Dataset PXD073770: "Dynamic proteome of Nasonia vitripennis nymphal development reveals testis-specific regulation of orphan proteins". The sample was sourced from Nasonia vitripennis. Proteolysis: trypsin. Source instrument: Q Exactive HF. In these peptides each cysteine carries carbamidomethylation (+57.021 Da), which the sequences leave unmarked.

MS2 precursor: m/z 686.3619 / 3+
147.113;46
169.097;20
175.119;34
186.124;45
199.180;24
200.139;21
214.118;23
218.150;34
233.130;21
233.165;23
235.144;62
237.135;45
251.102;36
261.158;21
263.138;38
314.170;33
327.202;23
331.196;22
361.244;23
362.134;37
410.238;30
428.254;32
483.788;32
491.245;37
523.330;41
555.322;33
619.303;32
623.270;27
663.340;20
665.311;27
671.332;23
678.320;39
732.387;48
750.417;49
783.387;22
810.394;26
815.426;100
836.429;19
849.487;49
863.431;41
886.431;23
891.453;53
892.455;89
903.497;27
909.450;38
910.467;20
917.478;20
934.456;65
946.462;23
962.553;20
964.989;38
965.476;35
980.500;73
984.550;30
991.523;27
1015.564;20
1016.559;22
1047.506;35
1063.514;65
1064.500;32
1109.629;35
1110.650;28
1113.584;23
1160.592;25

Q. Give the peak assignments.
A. 147.11: y1 | 200.14: y2-H2O | 218.15: y2 | 314.17: int. IEA | 491.25: y5 | 619.30: y6 | 663.34: b12²⁺ | 732.39: y7 | 750.42: b7-NH3 | 863.43: y8 | 934.46: y9 | 964.99: y18²⁺ | 1063.51: y10

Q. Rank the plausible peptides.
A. {"KPLDKGQNIEAMLQSADAK": "99%"}

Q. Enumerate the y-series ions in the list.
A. y1, y2, y5, y6, y7, y8, y9, y10 and y18.